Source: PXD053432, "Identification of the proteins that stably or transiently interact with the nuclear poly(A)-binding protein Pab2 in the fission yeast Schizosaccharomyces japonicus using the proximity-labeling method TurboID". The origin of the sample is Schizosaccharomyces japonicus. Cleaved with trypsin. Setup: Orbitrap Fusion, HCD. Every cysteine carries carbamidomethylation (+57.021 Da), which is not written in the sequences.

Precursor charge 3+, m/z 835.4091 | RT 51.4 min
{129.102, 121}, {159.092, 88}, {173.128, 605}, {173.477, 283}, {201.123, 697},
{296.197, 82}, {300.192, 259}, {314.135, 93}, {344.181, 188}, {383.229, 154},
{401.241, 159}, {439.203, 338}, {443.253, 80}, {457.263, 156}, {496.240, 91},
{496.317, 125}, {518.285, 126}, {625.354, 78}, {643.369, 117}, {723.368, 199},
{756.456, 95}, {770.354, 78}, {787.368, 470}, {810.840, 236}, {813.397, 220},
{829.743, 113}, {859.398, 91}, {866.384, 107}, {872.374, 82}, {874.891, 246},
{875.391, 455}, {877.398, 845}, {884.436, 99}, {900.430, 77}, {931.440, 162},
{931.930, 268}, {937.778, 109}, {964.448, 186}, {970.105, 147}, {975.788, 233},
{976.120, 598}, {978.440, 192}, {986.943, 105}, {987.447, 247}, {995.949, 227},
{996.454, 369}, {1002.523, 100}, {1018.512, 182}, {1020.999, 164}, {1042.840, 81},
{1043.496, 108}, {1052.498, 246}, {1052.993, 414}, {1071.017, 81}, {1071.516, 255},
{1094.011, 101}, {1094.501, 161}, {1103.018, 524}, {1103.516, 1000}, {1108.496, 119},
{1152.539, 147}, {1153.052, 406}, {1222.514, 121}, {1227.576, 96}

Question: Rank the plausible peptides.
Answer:
* SLVTLEIKPWDDETPM[Oxidation]DELEK | confident, 99%

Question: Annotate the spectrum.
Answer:
1103.516 y18++ isotope
877.398 y7
201.123 b2
173.128 a2
1103.018 y18++
875.391 y14++ isotope
1052.993 y17++ isotope
996.454 y16++ isotope
439.203 y7++
300.192 b3
987.447 y16-NH3++
874.891 y14++
1052.498 y17++
810.840 y13++
995.949 y16++
813.397 y7-CH4SO
978.440 y8
344.181 internal TLE
931.440 y15++
1094.501 y18-NH3++
401.241 b4
457.263 internal TLEI
383.229 b4-H2O
1152.539 y19++
518.285 y4
496.317 b5-H2O
1222.514 y10
129.102 y1-H2O
643.369 b6
829.743 p-NH3+++
1043.496 y17-H2O++
866.384 y14-NH3++
986.943 y16-H2O++
1094.011 y18-H2O++
756.456 b7
859.398 y7-H2O
159.092 Imm-W
1071.017 y18-CH4SO++
443.253 internal VTLE
625.354 b6-H2O